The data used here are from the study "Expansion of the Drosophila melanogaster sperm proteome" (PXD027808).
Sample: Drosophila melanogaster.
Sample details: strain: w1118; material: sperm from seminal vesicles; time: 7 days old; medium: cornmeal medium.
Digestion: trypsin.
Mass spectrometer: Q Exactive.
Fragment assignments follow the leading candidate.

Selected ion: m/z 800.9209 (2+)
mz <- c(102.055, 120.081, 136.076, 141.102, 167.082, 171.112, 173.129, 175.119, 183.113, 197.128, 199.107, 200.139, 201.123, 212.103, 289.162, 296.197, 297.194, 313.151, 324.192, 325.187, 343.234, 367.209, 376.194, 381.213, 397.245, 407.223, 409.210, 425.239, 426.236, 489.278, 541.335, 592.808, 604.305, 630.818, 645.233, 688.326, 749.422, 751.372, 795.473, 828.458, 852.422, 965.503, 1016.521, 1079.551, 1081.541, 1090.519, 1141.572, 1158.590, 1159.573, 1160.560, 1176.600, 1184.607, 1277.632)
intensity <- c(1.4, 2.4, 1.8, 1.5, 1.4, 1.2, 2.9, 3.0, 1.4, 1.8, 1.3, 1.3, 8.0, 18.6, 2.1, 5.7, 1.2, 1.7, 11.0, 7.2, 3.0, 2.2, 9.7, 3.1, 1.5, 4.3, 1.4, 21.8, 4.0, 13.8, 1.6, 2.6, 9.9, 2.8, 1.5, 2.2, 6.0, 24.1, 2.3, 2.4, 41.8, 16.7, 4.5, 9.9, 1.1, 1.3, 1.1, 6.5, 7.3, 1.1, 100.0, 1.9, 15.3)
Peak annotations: 175.119 (y1 +R) | 289.162 (y2 +N) | 376.194 (y3 +S) | 489.278 (y4 +I) | 604.305 (y5 +D) | 751.372 (y6 +F) | 852.422 (y7 +T) | 965.503 (y8 +L) | 1079.551 (y9 +N) | 1176.600 (y10 +P) | 324.192 (b3 +[Gln->pyro-Glu]-QLV) | 425.239 (b4 +T) | 749.422 (b7 +PNL) | 1158.590 (y10-H2O) | 1159.573 (y10-NH3) | 630.818 (y11-NH3²⁺) | 197.128 (a2) | 296.197 (a3) | 397.245 (a4) | 171.112 (internal TP-CO) | 173.129 (internal VT-CO) | 183.113 (internal VT-H2O) | 199.107 (internal TP) | 201.123 (internal VT) | 212.103 (internal PN) | 313.151 (internal TPN) | 325.187 (internal PNL) | 426.236 (internal TPNL) | 688.326 (internal PNLTFD) | 120.081 (F immonium)
Best match: [Gln->pyro-Glu]-QLVTPNLTFDISNR [confident, 99%]
PTMs: cyclisation to pyroglutamate on the N-terminus
Formula: C71H113N19O23
Calculated monoisotopic mass: 1599.8257 Da
Error: +1.0 ppm
Matched intensity: 85%
Bonds covered: 11 of 13
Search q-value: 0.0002
Protein: Cytosol aminopeptidase (S-Lap5, Q8T4F1)
Order not fixed by the main ion series: Q1-V3